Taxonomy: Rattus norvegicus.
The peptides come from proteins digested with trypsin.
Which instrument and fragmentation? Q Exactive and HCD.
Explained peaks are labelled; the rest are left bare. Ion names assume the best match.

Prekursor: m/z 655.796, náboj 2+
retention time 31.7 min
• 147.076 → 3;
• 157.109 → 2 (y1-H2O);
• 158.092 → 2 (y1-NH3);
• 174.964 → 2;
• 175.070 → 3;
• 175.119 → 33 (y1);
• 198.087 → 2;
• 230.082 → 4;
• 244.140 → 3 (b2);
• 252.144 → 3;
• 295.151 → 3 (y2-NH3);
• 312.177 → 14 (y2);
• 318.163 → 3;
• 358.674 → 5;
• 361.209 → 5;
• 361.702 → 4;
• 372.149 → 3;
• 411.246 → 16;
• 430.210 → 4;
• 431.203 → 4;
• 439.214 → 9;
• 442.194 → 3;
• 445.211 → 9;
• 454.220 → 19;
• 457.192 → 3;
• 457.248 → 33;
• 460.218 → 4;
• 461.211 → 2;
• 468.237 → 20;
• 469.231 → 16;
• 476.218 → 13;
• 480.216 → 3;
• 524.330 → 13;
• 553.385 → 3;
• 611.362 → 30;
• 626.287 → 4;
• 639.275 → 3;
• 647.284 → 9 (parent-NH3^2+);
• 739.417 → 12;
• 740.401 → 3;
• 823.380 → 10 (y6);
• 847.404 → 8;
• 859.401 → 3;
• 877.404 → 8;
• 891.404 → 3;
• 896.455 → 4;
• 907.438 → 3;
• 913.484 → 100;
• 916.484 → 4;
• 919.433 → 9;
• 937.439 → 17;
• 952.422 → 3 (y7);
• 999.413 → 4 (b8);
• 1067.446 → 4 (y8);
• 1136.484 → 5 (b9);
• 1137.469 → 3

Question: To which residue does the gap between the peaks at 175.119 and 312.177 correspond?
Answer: Subtraction gives 137.058, which matches the residue mass of histidine (H) (137.059).

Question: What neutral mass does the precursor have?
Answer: 1309.577 Da. Working: subtract the proton mass 1.00728 from the m/z, then multiply by 2.

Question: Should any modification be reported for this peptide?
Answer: No, none to report.

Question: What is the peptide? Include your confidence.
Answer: SRDEGYQYHR (secure, 98%)

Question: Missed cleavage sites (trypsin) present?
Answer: Count: 1. Location: after R2.

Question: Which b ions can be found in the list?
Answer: b2, b8 and b9.

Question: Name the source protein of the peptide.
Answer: ubiquitinyl hydrolase 1 (Otud4, A0ABK0LA32), residues 1072 to 1081.

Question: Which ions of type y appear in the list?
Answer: y1, y2, y6, y7 and y8.